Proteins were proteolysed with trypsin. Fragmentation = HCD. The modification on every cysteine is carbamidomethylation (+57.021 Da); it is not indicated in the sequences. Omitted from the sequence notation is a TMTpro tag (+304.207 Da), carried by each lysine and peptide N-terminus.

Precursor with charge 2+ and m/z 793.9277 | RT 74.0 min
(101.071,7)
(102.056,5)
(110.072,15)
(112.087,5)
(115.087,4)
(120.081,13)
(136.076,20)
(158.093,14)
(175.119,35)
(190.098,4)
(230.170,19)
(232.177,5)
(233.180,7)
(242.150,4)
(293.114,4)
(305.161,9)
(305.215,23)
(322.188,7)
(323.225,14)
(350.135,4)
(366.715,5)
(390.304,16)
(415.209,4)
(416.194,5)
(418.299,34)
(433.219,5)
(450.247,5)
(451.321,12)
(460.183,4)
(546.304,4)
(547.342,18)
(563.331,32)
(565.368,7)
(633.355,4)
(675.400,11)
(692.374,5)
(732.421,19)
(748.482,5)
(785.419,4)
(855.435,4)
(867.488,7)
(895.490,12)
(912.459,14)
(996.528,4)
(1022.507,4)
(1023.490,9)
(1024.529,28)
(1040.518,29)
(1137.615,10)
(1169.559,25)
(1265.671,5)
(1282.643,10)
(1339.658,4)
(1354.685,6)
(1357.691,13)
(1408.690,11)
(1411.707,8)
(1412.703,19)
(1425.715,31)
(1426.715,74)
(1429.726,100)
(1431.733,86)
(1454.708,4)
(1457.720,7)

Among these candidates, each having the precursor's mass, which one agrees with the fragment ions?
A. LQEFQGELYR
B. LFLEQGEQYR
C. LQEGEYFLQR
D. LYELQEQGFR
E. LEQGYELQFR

Choice E, LEQGYELQFR.

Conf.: firm, 99%
Assigned peaks: 101.071 -> immonium Q, 102.056 -> immonium E, 112.087 -> immonium R-NH3, 120.081 -> immonium F, 136.076 -> immonium Y, 158.093 -> y1-NH3, 175.119 -> y1, 242.150 -> internal LQ, 293.114 -> internal YE, 305.161 -> y2-NH3, 305.215 -> whole tag, 322.188 -> y2, 350.135 -> internal GYE, 390.304 -> a1, 418.299 -> b1, 433.219 -> y3-NH3, 450.247 -> y3, 546.304 -> y4-NH3, 547.342 -> b2, 563.331 -> y4, 675.400 -> b3, 692.374 -> y5, 732.421 -> b4, 785.419 -> precursor-NH3++, 855.435 -> y6, 867.488 -> a5, 895.490 -> b5, 912.459 -> y7, 996.528 -> a6, 1022.507 -> y8-H2O, 1023.490 -> y8-NH3, 1024.529 -> b6, 1040.518 -> y8, 1137.615 -> b7, 1169.559 -> y9, 1265.671 -> b8